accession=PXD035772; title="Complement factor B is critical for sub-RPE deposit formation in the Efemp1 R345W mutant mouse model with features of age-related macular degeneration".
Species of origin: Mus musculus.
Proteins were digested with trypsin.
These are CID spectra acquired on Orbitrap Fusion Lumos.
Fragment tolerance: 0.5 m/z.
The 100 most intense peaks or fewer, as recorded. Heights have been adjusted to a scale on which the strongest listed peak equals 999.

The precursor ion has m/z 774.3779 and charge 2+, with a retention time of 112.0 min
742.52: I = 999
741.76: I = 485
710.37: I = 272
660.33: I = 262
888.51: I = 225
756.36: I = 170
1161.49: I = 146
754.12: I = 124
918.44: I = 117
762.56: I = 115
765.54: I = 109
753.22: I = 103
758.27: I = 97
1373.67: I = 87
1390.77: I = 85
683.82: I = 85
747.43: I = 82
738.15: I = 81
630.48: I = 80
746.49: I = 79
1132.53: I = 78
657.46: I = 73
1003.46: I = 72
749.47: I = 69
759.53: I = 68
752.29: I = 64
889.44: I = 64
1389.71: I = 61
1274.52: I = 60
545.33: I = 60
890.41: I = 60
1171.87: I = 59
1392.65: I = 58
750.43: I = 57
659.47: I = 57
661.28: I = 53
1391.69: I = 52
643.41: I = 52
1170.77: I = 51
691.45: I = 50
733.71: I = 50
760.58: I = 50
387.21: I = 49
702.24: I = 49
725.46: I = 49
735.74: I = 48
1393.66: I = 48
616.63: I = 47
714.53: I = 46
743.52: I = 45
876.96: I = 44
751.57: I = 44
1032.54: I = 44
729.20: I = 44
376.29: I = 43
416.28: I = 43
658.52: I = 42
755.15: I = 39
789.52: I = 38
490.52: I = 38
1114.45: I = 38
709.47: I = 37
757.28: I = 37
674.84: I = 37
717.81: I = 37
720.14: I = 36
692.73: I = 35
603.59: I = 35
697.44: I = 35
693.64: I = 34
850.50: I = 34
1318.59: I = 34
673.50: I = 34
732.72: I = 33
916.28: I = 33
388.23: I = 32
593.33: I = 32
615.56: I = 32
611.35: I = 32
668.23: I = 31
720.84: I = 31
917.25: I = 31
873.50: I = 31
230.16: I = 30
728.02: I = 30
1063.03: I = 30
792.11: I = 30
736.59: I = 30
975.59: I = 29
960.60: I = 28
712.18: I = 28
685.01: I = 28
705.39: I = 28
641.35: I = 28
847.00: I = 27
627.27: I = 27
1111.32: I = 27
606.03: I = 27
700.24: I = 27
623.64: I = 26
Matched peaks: 660.33 is b3, 888.51 is y7, 1161.49 is b7, 918.44 is b5, 765.54 is p-H2O^2+, 1373.67 is b9, 630.48 is y5, 1132.53 is y9, 1003.46 is y8, 759.53 is y6, 889.44 is y7 iso1, 1274.52 is b8, 545.33 is b2, 661.28 is b3 iso1, 387.21 is y3, 1032.54 is b6, 416.28 is b1, 789.52 is b4, 1114.45 is y9-H2O
Best hit: [+229.1629]-WEDEENEIVR, probability 99%
Monoisotopic mass: 1546.7466 Da
Precursor mass error: -3.5 ppm
Backbone bonds with an ion: 9 of 9
Protein match: Alpha-catulin (Ctnnal1, O88327)
Location: 585-594